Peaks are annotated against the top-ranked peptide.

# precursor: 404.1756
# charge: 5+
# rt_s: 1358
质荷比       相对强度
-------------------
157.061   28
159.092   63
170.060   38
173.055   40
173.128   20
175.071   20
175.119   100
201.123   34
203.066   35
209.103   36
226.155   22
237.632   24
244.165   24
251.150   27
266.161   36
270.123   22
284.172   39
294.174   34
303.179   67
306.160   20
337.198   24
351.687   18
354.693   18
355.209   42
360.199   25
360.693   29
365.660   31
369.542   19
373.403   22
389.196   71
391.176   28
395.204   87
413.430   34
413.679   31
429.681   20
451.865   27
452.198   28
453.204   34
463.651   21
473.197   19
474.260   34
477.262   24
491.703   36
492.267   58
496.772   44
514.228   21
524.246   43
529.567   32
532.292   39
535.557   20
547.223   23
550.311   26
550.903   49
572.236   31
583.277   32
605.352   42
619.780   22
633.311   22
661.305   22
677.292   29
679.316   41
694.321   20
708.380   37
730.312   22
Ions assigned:
175.119 y1
306.160 y2
453.204 y3
473.197 y11+++
389.196 y3-CH4SO
583.277 y5-CH4SO
730.312 y6-CH4SO
677.292 b11-NH3++
159.092 immonium W
Candidate: IGDQWDKQHDM[Oxidation]GHM[Oxidation]MR (confidence 75%) or IGDQWDKQHDM[Oxidation]GHMM[Oxidation]R (confidence 10%)
The peaks do not settle the modification site.
Protein: Fibronectin (FN1, P02751)
Protein positions: 480-495
Protein's organism: Homo sapiens

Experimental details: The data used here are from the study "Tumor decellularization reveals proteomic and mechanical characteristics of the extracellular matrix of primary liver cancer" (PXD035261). The sample material stems from Homo sapiens. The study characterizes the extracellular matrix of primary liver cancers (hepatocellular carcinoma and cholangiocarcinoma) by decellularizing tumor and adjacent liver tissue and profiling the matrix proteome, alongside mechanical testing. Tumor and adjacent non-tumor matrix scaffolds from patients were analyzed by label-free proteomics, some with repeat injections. Protein cleavage by trypsin. How were the spectra acquired? On Orbitrap Fusion Lumos, using HCD.